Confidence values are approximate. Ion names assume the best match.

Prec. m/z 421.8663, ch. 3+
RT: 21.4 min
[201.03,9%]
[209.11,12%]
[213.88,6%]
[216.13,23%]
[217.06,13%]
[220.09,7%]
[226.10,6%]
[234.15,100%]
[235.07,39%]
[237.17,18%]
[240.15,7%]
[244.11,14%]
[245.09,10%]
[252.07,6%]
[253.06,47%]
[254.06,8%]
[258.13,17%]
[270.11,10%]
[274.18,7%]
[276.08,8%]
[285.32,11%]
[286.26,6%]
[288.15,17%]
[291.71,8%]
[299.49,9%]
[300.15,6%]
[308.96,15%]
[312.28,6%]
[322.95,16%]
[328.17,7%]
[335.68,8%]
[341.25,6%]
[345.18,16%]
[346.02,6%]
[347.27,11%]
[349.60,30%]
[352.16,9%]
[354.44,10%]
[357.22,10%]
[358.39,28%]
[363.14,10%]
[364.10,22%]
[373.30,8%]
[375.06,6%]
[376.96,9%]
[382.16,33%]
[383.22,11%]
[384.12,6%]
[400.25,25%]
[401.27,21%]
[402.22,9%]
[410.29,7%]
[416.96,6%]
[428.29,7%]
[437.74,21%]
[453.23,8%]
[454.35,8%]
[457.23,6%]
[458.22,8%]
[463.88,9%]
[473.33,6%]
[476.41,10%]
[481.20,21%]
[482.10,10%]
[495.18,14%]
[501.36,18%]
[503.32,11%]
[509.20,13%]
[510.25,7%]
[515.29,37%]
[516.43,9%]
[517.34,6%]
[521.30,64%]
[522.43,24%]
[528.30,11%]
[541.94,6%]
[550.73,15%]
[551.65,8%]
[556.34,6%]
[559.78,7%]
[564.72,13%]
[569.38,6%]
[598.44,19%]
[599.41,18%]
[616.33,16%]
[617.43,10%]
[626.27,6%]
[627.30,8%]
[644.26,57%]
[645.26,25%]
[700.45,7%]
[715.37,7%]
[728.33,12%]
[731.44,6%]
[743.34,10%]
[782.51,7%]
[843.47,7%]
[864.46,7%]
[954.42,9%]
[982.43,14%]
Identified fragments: 234.15 = y2, 363.14 = y3, 521.30 = y5, 864.46 = y8, 501.36 = y9 2+, 400.25 = b3, 515.29 = b4, 258.13 = b4 2+, 644.26 = b5, 322.95 = b5 2+, 743.34 = b6, 216.13 = y2-H2O, 345.18 = y3-H2O, 731.44 = y7-H2O, 382.16 = b3-H2O, 626.27 = b5-H2O, 383.22 = b3-H2O isotope, 516.43 = b4 isotope, 522.43 = y5 isotope, 645.26 = b5 isotope
Best hit: YVHDEVTGESK [0.99]
Modified residues: none | Molecular formula: C54H82N14O21 | Theoretical neutral mass: 1262.5779 Da | Mass error: -0.7 ppm | Bonds covered: 7 of 10 | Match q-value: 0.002 | Cleavage: one end was not made by the enzyme

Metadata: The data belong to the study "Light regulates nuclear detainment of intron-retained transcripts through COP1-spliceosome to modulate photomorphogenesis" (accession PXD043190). Derived from Arabidopsis thaliana. Sample conditions: genotype: DCS6 overexpression (YFP tag); treatment: immunoprecipitation bait DCS6 (YFP tag). Peptides were generated by digestion with trypsin. Which instrument and fragmentation? Orbitrap Fusion and HCD. Fragments were measured at unit resolution, so match them within 0.5 m/z.